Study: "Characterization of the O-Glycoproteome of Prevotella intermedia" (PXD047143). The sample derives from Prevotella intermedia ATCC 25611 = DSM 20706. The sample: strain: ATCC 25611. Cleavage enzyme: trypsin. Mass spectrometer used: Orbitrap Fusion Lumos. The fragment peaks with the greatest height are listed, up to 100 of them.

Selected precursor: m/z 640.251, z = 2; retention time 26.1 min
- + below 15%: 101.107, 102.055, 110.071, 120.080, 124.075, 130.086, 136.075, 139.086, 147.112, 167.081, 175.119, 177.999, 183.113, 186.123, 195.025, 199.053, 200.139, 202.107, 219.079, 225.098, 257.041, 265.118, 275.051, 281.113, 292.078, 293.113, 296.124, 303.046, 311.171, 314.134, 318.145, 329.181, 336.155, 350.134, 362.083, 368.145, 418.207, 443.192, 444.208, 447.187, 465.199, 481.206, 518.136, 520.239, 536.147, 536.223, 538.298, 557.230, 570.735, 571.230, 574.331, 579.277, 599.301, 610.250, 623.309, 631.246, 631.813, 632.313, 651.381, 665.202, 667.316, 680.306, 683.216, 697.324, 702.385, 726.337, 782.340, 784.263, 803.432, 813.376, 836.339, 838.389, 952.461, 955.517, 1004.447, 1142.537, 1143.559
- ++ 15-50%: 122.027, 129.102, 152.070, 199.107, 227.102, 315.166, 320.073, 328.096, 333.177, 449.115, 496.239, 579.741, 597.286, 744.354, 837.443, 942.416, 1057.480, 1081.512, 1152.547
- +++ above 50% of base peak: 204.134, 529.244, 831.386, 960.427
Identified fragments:
y_1 +K	147.112
y_2 +G	204.134
y_3 +E	333.177
y_4 +Y	496.239
y_5 +T	597.286
y_6 +F	744.354
y_7 +S	831.386
y_8 +E	960.427
y_9 +P	1057.480
y_9 2+	529.244
b_2 +C(cys)P	320.073
b_3 +E	449.115
b_4 +S	536.147
b_5 +F	683.216
b_6 +T	784.263
y_1-H2O	129.102
y_1-NH3	130.086
y_2-H2O	186.123
y_3-H2O	315.166
y_5-H2O	579.277
y_6-H2O	726.337
y_7-H2O	813.376
y_8-H2O	942.416
y_9-H2O 2+	520.239
b_4-H2O	518.136
b_5-H2O	665.202
a_1	195.025
a_2	292.078
parent-H2O 2+	631.246
internal-PE-CO	199.107
internal-PE	227.102
internal-TY	265.118
internal-YE	293.113
internal-PES-H2O	296.124
internal-PES	314.134
internal-SFT-H2O	318.145
internal-SFT	336.155
internal-YEG	350.134
internal-ESFT	465.199
immonium K	101.107
immonium E	102.055
immonium F	120.080
immonium Y	136.075
Candidate sequences:
- C(cys)PESFTYEGK | highly likely
Modifications: cysteinylation on C1
Molecular formula: C54H78N12O20S2
Monoisotopic mass: 1278.4897 Da
Matched intensity: 62%
Bond coverage: 9 of 9
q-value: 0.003
Measured neutral mass: 1278.487 Da
Order not shown by the fragments: none